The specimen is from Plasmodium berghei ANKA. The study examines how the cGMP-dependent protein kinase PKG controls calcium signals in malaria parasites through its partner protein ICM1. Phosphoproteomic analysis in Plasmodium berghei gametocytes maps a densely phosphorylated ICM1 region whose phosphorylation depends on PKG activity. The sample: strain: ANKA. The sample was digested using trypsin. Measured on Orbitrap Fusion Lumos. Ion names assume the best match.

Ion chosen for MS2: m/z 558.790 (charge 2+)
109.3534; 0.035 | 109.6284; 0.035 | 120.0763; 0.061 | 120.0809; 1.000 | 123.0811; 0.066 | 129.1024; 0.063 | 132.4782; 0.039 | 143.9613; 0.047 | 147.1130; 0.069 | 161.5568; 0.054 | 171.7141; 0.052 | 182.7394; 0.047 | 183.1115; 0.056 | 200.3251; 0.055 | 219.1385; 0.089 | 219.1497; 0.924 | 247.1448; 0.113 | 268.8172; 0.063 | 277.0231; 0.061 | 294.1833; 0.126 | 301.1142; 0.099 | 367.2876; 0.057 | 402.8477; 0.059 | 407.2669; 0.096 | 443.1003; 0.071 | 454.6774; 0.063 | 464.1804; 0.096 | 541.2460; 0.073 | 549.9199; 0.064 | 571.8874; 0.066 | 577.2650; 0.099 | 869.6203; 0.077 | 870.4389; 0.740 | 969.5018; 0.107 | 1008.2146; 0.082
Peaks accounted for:
147.1130  y1 +K
294.1833  y2 +F
407.2669  y3 +L
870.4389  y7
969.5018  y8 +V
247.1448  b2 +FV
129.1024  y1-H2O
219.1497  a2
301.1142  internal-GNE
464.1804  internal-GNEY
120.0809  immonium F
First choice: FVGNEYLFK (99%)
Mods: none; Chemical formula: C55H77N11O14; Calculated mass: 1115.5651 Da; Bond coverage: 5 of 8; From protein: LCCL domain-containing protein (PBANKA_1319500, A0A509AWE4); Organism: Plasmodium berghei; Observed mass: 1115.565 Da; Order not shown by the fragments: G3-Y6